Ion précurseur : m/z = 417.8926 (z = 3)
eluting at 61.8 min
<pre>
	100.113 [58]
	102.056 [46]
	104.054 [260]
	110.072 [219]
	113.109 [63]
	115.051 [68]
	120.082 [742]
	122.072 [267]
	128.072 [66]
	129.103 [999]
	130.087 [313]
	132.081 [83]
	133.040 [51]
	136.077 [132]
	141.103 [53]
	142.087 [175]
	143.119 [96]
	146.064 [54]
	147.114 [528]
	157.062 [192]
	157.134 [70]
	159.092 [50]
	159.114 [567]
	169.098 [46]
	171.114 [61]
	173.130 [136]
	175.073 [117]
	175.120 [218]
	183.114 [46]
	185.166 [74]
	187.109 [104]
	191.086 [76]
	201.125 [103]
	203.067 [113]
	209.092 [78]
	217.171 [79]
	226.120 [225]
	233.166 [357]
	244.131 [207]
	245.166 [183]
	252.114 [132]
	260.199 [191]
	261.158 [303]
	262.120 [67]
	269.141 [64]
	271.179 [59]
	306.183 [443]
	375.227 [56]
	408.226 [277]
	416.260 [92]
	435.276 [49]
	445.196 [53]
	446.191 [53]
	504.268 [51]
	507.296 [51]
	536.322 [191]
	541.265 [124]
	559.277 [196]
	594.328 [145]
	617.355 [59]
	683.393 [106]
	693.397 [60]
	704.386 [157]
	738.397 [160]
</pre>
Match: SDDKLVSVFNK (prob. 99%)
Formula: C55H90N14O19
Mass error: +4.2 ppm
Cleavages seen: 8 of 10
Source protein: PCI domain-containing protein (TIF33, Q59TB4)
Position in protein: 257-267
Observed mass: 1250.656 Da
What each peak is: 129.103: y1-H2O; 120.082: imm F; 147.114: y1; 130.087: y1-NH3; 261.158: y2; 408.226: y3; 244.131: y2-NH3; 559.277: b5; 594.328: y5; 541.265: b5-H2O; 175.073: a2; 203.067: b2; 693.397: y6; 446.191: b4; 507.296: y4
Further peaks fit a co-eluting peptide: MSIEDLK [z=2] - 260.199: y2; 375.227: y3; 504.268: y4; 617.355: y5; 704.386: y6

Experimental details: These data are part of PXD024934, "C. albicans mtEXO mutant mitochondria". Organism of origin: Candida albicans. Sample conditions: material: isolated mitochondria; extract: FASP trypsin digest. The proteins had been digested by trypsin. Instrument: LTQ Orbitrap Elite, HCD.